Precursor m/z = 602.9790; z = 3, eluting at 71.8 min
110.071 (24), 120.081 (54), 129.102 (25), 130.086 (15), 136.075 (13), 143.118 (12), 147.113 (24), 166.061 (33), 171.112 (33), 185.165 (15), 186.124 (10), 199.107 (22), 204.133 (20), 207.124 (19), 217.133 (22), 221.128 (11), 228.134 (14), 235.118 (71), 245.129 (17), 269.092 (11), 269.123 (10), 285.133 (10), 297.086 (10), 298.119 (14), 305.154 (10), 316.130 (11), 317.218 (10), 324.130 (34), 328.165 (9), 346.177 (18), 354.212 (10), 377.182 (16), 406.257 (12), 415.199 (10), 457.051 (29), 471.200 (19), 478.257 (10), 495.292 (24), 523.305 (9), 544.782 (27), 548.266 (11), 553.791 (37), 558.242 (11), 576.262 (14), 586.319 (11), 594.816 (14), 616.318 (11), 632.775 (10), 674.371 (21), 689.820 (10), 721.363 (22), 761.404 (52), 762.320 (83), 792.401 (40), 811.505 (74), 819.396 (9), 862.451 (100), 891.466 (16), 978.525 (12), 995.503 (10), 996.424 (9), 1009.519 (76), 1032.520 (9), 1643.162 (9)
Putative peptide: SGFFHADPHPGNILIGK (0.90)
Formula: C84H123N23O22
Matched intensity: 35%
Cleavages seen: 7 of 16
Order not shown by the fragments: S1-H5, A6-D7, P8-H9, P10-N12
Assigned peaks: y1 at 147.113, y2 at 204.133, y3 at 317.218, y8 at 811.505, y8++ at 406.257, y10++ at 523.305, b5 at 576.262, b7 at 762.320, b9 at 996.424, b12++ at 632.775, y1-H2O at 129.102, y1-NH3 at 130.086, y2-H2O at 186.124, b5-H2O at 558.242, internal-PGN at 269.123, internal-HAD at 324.130, internal-FHAD at 471.200, internal-PGNIL at 495.292, internal-PHPGNI at 616.318, H immonium at 110.071, F immonium at 120.081

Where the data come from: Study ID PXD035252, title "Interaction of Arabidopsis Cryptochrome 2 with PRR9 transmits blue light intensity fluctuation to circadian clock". Sampled organism(s): Arabidopsis thaliana. Sample conditions: genotype: PRR9:PRR9-GFP transgenic; material: seedlings; treatment: blue light 40 µmol m-2 s-1; time: 5 h blue light from ZT0 (ZT5); medium: MS medium with 3% sucrose; extract: GFP-Trap immunoprecipitation of PRR9-GFP, on-bead trypsin digest. Protein cleavage by trypsin. The instrument in this experiment was Orbitrap Fusion Lumos; ions were fragmented by HCD.